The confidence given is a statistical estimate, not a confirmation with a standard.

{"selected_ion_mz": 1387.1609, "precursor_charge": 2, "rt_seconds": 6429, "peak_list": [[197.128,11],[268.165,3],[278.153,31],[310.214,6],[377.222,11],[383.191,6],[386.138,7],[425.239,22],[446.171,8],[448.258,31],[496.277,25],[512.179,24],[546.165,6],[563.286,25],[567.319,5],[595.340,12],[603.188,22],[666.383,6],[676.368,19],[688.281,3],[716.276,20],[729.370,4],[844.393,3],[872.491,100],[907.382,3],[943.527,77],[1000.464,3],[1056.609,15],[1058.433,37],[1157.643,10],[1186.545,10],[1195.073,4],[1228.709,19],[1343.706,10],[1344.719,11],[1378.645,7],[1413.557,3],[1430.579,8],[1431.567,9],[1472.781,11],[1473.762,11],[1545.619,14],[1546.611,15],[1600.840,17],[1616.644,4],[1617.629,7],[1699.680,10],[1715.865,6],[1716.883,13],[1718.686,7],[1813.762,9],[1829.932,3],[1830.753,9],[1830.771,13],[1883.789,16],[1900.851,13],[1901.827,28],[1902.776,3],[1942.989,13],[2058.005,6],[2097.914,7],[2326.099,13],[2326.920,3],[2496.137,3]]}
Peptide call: C[Pyro-carbamidomethyl]LEC[Carbamidomethyl]GIDNLDKEDATIAPVIDAVMK
Estimated confidence: more likely than not, 70%
Peak assignments: int. PV (197.128) | int. APV (268.165) | y2+ (278.153) | int. PVI (310.214) | y3+ (377.222) | b3+ (386.138) | int. PVID (425.239) | int. C[Carbamidomethyl]GID (446.171) | y4+ (448.258) | int. PVIDA (496.277) | b4+ (546.165) | y5+ (563.286) | int. PVIDAV (595.340) | b5+ (603.188) | y6+ (676.368) | a6+ (688.281) | b6+ (716.276) | y8+ (872.491) | b16-NH3++ (907.382) | y9+ (943.527) | y10+ (1056.609) | b9+ (1058.433) | y11+ (1157.643) | y12+ (1228.709) | y13+ (1343.706) | y13+ isotope (1344.719) | parent-NH3++ (1378.645) | b12-NH3+ (1413.557) | b12+ (1430.579) | y14+ (1472.781) | b13+ (1545.619) | b13+ isotope (1546.611) | y15+ (1600.840) | b14+ (1616.644) | b15-H2O+ (1699.680) | y16+ (1715.865) | b16-NH3+ (1813.762) | b16+ (1830.771) | b17-H2O+ (1883.789) | b17+ (1901.827) | y18+ (1942.989) | y19+ (2058.005) | b19+ (2097.914) | b21+ (2326.099) | b23+ (2496.137)

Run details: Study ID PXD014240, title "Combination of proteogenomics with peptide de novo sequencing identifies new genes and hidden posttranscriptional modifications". The biological material was derived from Sordaria macrospora. Recorded for this sample: strain: R19027 (wild type); genotype: wild type; genome: PRJNA391581; material: mycelium; time: 7 days; medium: BMM liquid medium; method: trypsin digestion, pH 8. Protease used: trypsin.